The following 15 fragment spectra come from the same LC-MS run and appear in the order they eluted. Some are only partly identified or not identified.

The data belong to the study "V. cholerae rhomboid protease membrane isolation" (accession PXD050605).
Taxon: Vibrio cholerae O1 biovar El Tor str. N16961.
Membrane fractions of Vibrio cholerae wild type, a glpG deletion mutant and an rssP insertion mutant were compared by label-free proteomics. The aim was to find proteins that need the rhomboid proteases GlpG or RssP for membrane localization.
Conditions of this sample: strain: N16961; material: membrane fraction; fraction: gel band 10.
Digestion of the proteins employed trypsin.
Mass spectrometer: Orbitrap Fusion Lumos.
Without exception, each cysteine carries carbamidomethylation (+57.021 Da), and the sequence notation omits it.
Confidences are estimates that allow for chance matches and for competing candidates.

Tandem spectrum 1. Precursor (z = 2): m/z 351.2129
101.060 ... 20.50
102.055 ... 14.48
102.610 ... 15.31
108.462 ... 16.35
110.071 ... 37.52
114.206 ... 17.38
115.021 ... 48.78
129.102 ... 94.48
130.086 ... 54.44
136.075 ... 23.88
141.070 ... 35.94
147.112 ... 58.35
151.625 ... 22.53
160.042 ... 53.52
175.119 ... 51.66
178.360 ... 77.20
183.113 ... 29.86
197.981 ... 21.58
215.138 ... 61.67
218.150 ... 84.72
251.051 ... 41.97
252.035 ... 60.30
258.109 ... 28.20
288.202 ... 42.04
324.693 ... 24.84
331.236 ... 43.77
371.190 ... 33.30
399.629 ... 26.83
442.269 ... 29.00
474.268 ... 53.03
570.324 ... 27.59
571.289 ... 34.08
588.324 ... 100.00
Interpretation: unknown
Neutral mass: 700.411 Da

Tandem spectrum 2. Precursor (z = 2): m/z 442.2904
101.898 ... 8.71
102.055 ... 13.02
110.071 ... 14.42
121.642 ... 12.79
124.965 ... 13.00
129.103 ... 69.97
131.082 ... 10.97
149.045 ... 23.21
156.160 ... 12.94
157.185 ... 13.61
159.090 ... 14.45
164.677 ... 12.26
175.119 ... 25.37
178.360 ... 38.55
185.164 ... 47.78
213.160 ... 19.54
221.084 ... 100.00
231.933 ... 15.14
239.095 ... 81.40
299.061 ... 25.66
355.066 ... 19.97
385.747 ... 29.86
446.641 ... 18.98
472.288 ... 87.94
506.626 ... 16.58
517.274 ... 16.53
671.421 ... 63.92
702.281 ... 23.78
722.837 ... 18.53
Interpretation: unidentified
Neutral mass: 882.566 Da

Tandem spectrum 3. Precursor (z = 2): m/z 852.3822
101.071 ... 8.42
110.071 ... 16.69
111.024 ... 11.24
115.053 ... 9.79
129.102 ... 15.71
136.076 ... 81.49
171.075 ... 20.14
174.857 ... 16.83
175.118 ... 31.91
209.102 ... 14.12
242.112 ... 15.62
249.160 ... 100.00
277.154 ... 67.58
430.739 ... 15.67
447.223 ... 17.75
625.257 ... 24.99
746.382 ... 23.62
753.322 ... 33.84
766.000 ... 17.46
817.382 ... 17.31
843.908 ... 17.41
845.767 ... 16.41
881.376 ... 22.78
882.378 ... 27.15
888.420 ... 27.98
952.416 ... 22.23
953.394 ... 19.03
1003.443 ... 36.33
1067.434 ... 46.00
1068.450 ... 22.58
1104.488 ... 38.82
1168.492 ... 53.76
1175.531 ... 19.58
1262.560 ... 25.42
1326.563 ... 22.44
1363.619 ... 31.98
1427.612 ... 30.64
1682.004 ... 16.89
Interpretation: unknown
Neutral mass: 1702.750 Da

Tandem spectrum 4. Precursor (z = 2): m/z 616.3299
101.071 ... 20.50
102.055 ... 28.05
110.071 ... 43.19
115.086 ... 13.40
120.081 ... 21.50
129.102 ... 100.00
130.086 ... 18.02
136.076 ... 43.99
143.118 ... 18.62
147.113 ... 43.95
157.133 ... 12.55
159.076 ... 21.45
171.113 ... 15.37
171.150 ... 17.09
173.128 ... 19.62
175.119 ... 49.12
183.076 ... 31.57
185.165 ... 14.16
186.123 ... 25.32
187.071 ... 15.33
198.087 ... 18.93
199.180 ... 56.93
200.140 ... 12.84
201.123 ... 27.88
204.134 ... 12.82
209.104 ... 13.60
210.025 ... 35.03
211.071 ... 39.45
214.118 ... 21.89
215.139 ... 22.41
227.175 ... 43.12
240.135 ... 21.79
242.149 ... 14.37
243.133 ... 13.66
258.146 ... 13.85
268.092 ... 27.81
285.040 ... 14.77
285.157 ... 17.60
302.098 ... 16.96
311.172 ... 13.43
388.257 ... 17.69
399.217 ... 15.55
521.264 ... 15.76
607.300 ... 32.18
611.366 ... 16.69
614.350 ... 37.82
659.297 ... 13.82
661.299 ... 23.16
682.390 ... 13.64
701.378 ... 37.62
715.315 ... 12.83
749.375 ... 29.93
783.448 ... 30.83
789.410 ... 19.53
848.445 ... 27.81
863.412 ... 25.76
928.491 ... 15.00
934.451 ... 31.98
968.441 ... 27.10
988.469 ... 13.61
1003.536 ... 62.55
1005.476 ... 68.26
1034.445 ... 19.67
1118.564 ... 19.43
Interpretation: unknown
Neutral mass: 1230.645 Da
Part of the spectrum fits: KAEQM[Oxidation]GMQNLSPELQK (3+), giving y1 147.113, b2 200.140, y3 388.257, y5 614.350, b6 661.299, y6 701.378, b9 1034.445

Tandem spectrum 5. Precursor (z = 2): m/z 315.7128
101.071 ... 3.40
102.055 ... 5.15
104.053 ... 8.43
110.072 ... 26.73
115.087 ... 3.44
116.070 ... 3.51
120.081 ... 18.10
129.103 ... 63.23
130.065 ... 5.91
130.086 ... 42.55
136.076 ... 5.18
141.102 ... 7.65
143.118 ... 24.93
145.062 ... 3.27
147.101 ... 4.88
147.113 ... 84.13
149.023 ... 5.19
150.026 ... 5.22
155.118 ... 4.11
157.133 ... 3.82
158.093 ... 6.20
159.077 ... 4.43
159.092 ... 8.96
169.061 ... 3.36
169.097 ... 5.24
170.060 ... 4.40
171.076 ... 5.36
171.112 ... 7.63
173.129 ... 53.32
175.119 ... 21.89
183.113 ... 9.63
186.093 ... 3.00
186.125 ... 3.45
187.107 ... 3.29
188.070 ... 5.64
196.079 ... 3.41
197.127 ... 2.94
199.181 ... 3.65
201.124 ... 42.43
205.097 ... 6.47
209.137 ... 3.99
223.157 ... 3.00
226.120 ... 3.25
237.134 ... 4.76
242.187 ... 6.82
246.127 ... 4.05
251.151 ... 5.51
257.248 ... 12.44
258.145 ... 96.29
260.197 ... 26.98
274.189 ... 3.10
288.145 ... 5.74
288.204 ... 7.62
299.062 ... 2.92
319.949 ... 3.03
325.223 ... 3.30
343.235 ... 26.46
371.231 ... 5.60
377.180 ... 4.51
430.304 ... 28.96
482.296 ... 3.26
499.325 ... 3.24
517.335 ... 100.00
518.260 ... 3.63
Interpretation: no confident match
Neutral mass: 629.411 Da

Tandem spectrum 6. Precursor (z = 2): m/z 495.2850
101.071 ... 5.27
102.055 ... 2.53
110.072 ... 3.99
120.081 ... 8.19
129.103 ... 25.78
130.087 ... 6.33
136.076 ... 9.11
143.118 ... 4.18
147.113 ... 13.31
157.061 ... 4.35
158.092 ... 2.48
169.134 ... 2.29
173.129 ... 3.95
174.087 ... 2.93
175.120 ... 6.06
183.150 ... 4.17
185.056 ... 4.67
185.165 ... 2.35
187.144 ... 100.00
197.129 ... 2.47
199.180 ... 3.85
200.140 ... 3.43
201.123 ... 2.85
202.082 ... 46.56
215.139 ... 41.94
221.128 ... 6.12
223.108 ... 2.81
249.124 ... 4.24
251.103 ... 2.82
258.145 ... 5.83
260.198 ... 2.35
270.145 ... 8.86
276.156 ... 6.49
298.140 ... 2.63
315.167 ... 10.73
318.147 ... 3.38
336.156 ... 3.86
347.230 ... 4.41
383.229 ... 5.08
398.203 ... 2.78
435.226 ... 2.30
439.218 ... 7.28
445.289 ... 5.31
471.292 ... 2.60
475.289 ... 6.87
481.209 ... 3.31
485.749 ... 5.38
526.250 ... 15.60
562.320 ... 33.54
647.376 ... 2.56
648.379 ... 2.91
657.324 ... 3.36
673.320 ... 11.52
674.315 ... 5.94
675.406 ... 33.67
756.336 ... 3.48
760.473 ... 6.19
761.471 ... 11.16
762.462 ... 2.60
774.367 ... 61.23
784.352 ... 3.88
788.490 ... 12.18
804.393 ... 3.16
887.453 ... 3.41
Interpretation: unidentified
Neutral mass: 988.555 Da
Part of the spectrum fits: TLTFSYEK (2+), giving y1 147.113, b2 215.139, y2 276.156, y3 439.218, y4 526.250, y5 673.320, y6 774.367, y7 887.453

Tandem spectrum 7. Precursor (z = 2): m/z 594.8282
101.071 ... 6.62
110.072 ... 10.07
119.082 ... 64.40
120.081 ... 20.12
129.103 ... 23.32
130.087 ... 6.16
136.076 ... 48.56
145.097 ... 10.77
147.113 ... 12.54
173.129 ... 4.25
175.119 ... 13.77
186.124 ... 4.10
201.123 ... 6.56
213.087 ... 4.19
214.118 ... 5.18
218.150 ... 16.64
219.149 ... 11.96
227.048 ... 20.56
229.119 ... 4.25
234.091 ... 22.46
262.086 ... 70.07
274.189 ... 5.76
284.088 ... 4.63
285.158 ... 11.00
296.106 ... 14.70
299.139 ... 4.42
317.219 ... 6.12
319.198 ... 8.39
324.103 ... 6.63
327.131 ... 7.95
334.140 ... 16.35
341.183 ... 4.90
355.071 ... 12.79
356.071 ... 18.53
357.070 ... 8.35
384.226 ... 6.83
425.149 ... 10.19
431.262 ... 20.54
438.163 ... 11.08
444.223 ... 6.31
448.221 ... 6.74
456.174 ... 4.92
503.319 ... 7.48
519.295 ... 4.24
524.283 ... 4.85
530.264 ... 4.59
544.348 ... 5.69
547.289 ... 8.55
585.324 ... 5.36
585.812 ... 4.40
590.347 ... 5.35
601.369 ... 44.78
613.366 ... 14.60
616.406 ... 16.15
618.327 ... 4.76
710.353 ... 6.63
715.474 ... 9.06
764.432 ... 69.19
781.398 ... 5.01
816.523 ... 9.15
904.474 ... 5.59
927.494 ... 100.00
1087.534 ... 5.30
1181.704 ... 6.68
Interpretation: unidentified
Neutral mass: 1187.642 Da
Part of the spectrum fits: TCYYGINVAK (2+), giving y1 147.113, y2 218.150, b2 262.086, y3 317.219, b3 425.149, y4 431.262, y5 544.348, y6 601.369, y7 764.432, y8 927.494

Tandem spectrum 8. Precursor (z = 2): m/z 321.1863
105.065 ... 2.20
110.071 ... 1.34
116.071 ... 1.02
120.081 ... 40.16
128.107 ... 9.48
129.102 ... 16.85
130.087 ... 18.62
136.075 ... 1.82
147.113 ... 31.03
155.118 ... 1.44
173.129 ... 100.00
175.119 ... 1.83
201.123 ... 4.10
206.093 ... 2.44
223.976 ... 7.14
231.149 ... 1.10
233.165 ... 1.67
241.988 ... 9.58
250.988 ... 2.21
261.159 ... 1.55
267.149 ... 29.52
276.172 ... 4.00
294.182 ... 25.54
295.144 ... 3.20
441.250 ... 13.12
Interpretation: not identified
Neutral mass: 640.358 Da

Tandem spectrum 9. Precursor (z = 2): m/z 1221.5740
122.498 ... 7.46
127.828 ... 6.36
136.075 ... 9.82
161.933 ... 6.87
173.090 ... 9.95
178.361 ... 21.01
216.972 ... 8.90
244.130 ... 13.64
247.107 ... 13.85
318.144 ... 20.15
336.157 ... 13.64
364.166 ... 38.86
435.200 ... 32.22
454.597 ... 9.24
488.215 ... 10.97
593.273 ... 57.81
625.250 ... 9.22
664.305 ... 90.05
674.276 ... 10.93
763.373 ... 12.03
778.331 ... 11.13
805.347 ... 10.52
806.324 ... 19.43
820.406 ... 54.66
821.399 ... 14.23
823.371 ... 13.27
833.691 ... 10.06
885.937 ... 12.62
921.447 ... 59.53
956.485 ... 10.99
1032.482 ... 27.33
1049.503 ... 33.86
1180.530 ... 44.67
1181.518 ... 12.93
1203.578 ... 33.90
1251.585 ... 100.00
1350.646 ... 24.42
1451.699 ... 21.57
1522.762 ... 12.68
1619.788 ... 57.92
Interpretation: none found
Neutral mass: 2441.133 Da

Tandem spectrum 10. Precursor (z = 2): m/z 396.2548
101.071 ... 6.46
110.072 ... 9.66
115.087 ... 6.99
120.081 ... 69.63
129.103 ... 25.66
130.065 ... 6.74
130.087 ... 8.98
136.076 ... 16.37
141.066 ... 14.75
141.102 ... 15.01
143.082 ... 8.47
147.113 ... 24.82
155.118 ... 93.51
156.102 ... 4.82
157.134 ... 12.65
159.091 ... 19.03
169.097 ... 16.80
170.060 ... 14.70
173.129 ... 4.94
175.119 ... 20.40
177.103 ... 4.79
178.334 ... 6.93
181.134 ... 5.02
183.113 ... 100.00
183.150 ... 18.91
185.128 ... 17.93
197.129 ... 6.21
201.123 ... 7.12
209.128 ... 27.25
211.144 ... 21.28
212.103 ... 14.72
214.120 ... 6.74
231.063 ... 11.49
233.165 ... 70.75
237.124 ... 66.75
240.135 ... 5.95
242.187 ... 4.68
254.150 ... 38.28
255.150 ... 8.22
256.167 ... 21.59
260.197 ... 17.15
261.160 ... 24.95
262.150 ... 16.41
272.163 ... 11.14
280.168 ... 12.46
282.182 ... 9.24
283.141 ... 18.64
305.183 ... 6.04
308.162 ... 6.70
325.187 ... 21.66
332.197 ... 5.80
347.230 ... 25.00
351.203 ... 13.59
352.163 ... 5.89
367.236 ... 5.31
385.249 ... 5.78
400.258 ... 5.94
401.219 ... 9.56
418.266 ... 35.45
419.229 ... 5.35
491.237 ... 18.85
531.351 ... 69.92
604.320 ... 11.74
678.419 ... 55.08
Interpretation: IFIASLK (confidence 98%)
Matched intensity: 39%
Backbone bonds with an ion: 6 of 6
Organism: Vibrio cholerae
Neutral mass: 790.495 Da
Explained peaks:
m/z 120.081: imm F
m/z 129.103: y1-H2O
m/z 130.087: y1-NH3
m/z 147.113: y1
m/z 201.123: y4-NH3^2
m/z 233.165: a2
m/z 242.187: y2-H2O
m/z 254.150: int IAS-H2O
m/z 260.197: y2
m/z 261.160: b2
m/z 272.163: int IAS
m/z 332.197: int FIA
m/z 347.230: y3
m/z 400.258: y4-H2O
m/z 418.266: y4
m/z 419.229: int FIAS
m/z 531.351: y5
m/z 678.419: y6

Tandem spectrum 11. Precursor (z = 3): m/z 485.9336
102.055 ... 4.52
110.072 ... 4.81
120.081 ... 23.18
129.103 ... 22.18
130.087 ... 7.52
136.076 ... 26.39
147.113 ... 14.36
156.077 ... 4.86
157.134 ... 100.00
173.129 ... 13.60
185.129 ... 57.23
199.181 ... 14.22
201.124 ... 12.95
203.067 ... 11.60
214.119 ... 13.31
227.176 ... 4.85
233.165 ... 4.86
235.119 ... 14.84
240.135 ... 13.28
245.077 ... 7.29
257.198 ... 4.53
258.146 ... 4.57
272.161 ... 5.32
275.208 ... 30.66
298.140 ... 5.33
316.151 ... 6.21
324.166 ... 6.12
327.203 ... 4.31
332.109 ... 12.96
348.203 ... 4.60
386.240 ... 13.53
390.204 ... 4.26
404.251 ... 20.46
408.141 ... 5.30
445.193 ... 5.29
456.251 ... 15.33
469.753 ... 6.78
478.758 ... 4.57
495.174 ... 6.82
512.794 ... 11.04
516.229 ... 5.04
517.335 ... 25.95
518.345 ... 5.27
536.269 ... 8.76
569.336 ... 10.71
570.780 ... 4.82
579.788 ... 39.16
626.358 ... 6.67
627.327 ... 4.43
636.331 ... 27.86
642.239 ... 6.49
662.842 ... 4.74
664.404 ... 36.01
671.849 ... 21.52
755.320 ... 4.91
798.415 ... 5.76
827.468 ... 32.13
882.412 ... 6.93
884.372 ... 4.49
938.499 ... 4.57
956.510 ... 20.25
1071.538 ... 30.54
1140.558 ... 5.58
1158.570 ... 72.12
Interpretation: IALSDEYFIEKK (confidence 90%)
Matched intensity: 83%
Backbone bonds with an ion: 11 of 11
Neutral mass: 1454.779 Da
Explained peaks:
m/z 102.055: imm E
m/z 120.081: imm F
m/z 129.103: y1-H2O
m/z 130.087: y1-NH3
m/z 136.076: imm Y
m/z 147.113: y1
m/z 157.134: a2
m/z 173.129: int LS-CO
m/z 185.129: b2
m/z 201.124: int LS
m/z 203.067: int SD
m/z 240.135: int EK-H2O
m/z 245.077: int DE
m/z 257.198: y2-H2O
m/z 258.146: int EK
m/z 272.161: int ALS
m/z 275.208: y2
m/z 298.140: int LSD-H2O
m/z 316.151: int LSD
m/z 332.109: int SDE
m/z 386.240: y3-H2O
m/z 390.204: int FIE
m/z 404.251: y3
m/z 408.141: int DEY
m/z 445.193: int LSDE
m/z 469.753: y7-H2O^2
m/z 478.758: y7^2
m/z 495.174: int SDEY
m/z 517.335: y4
m/z 536.269: y8^2
m/z 570.780: y9-H2O^2
m/z 579.788: y9^2
m/z 627.327: y10-H2O^2
m/z 636.331: y10^2
m/z 662.842: y11-H2O^2
m/z 664.404: y5
m/z 671.849: y11^2
m/z 827.468: y6
m/z 938.499: y7-H2O
m/z 956.510: y7
m/z 1071.538: y8
m/z 1140.558: y9-H2O
m/z 1158.570: y9

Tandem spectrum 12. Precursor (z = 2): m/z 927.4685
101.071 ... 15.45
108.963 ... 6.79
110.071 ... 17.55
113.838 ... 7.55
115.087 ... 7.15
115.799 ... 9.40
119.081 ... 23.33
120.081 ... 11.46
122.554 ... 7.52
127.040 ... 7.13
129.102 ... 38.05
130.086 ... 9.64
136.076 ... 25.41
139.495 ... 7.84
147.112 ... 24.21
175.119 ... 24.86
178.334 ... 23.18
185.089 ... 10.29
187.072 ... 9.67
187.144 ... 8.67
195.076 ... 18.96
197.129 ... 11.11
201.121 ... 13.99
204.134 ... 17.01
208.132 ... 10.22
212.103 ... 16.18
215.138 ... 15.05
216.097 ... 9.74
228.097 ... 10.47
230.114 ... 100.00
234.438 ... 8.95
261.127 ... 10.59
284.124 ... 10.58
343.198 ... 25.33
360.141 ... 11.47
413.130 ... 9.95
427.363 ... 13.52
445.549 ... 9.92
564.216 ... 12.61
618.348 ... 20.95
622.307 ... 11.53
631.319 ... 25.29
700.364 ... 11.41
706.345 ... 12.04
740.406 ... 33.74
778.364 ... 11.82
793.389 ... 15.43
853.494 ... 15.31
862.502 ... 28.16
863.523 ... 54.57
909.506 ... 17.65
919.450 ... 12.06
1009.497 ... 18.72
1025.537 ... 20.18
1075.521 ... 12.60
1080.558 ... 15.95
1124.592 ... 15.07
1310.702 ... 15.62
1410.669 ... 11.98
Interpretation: no reliable match
Neutral mass: 1852.922 Da

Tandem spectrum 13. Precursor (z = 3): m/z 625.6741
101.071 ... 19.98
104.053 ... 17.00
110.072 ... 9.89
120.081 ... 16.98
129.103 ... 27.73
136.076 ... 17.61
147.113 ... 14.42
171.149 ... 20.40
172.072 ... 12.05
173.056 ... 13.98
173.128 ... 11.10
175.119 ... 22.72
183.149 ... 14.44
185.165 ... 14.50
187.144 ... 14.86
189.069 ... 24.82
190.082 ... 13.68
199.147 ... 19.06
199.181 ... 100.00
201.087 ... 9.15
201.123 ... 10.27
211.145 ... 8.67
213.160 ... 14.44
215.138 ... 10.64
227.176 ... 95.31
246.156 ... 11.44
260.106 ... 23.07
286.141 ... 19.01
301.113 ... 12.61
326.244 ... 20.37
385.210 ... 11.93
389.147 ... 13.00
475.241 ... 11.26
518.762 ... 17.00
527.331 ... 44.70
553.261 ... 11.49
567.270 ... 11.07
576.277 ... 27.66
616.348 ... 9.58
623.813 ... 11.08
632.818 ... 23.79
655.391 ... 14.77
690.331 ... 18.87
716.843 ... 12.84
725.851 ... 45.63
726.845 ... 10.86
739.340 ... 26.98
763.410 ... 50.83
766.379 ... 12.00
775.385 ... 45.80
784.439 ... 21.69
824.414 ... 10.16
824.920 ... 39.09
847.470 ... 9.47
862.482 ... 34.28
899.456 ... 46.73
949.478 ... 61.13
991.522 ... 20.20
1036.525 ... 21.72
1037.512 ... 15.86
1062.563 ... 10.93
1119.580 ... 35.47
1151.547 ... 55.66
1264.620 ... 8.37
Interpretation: no confident match
Neutral mass: 1874.000 Da

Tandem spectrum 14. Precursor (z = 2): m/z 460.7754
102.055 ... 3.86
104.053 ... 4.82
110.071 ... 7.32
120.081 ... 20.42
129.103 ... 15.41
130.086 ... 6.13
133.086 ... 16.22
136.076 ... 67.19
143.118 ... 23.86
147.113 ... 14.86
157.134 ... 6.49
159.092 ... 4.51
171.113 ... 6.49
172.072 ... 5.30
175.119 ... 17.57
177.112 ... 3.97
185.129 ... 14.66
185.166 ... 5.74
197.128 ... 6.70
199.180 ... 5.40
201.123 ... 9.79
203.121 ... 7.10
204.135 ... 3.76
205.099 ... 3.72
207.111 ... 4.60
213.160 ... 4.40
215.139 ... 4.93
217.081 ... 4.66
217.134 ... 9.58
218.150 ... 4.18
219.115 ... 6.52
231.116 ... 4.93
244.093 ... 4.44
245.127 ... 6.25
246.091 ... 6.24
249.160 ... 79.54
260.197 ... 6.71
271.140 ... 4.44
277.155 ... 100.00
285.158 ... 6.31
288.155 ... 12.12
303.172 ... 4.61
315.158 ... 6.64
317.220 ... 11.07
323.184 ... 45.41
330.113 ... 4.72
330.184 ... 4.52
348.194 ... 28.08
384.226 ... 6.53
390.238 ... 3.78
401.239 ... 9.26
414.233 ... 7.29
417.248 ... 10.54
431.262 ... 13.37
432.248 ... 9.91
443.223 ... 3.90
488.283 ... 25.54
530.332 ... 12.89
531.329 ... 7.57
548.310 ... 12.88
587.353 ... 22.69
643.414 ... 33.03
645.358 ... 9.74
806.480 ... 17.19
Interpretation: unknown
Neutral mass: 919.536 Da

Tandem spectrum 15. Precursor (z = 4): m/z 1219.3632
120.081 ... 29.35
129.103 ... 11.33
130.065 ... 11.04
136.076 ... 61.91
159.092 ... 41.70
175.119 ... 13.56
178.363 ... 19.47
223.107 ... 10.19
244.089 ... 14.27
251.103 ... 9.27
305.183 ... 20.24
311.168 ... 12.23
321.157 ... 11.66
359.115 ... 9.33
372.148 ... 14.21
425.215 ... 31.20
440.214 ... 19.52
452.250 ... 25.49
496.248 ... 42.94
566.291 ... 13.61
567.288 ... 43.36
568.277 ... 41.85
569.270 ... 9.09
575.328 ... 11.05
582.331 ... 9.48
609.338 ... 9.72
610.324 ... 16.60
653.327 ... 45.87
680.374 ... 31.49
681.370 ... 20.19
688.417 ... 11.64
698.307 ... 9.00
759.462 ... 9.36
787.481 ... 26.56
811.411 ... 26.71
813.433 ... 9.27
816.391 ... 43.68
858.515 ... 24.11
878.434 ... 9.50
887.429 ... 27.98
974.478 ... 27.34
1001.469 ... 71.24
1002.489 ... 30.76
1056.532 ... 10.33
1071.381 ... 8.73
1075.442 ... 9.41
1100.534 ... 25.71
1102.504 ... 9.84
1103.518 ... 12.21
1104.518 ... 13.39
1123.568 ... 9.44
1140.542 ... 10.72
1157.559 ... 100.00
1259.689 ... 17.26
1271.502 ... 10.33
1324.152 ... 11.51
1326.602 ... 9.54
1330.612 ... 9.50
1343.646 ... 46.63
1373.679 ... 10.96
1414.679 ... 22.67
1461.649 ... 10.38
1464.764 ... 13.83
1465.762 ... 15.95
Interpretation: no peptide assigned
Neutral mass: 4873.424 Da